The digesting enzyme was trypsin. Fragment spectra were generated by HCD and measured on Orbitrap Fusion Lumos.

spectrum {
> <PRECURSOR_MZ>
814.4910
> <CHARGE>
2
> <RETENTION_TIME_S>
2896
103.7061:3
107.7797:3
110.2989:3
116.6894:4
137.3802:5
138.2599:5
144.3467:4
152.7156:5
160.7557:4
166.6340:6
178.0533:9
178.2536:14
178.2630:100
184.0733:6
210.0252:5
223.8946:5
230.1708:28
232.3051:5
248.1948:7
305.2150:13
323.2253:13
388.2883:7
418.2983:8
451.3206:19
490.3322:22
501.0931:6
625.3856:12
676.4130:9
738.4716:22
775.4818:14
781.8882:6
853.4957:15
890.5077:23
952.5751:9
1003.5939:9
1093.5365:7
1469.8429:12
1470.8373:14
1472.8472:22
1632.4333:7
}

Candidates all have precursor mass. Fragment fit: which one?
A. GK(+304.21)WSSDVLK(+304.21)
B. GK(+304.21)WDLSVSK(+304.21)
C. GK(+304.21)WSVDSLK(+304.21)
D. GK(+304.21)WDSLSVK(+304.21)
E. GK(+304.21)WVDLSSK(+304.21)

GK(+304.21)WVDLSSK(+304.21) (E). Matched b and y fragment ions: 4 for A, 4 for B, 4 for C, 4 for D and 10 for E.

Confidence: very high, 99%
Assignments: 305.2150 = whole tag; 451.3206 = y1; 490.3322 = b2; 625.3856 = y3; 676.4130 = b3; 738.4716 = y4; 775.4818 = b4; 853.4957 = y5; 890.5077 = b5; 952.5751 = y6; 1003.5939 = b6